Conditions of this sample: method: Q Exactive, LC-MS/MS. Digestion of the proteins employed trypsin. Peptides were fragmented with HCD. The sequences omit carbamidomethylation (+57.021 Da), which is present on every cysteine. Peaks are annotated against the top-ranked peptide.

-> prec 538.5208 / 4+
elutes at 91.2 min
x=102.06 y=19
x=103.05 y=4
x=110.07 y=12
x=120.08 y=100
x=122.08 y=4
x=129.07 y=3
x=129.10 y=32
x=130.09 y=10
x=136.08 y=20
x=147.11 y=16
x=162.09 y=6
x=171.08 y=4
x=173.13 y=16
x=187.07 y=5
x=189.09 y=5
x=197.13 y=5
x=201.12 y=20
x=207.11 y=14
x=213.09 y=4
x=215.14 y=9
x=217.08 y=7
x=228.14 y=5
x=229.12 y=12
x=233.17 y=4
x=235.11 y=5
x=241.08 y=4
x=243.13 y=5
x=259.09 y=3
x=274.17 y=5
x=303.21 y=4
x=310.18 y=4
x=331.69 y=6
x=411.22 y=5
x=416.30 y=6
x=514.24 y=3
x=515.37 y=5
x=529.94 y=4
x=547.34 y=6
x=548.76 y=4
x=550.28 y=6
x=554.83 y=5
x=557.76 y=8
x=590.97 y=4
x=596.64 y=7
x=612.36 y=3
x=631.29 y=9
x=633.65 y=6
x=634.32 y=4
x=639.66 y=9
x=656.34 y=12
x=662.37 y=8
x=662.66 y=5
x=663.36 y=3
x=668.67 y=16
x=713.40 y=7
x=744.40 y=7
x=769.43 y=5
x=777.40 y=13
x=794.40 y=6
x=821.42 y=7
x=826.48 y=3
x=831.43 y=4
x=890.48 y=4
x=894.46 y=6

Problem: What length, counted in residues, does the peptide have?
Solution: Residue count: 18.

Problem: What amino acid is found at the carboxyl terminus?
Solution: K (lysine).

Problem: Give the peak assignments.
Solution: 147.11 y1 +K, 303.21 y2 +R, 416.30 y3 +L, 547.34 y4 +M, 274.17 y4^2, 662.37 y5 +D, 331.69 y5^2, 777.40 y6 +D, 890.48 y7 +I, 794.40 y13^2, 529.94 y13^3, 894.46 y15^2 +SL, 596.64 y15^3, 639.66 y16^3 +E, 668.67 y17^3 +S, 235.11 b2 +FS, 631.29 b11^2, 129.10 y1-H2O, 130.09 y1-NH3, 207.11 a2, 171.08 internal ST-H2O, 173.13 internal SL-CO, 189.09 internal ST, 201.12 internal SL, 215.14 internal EI-CO, 217.08 internal SE, 229.12 internal ID, 243.13 internal EI, 102.06 imm(E), 110.07 imm(H), 120.08 imm(F)

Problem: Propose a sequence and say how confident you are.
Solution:
#1 FSESLHRSSTEIDDMLRK (99%)

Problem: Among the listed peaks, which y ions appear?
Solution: y1, y2, y3, y4, y5, y6, y7, y13, y15, y16 and y17.

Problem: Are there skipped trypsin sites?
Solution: The number of missed sites is 2: after R7 and R17.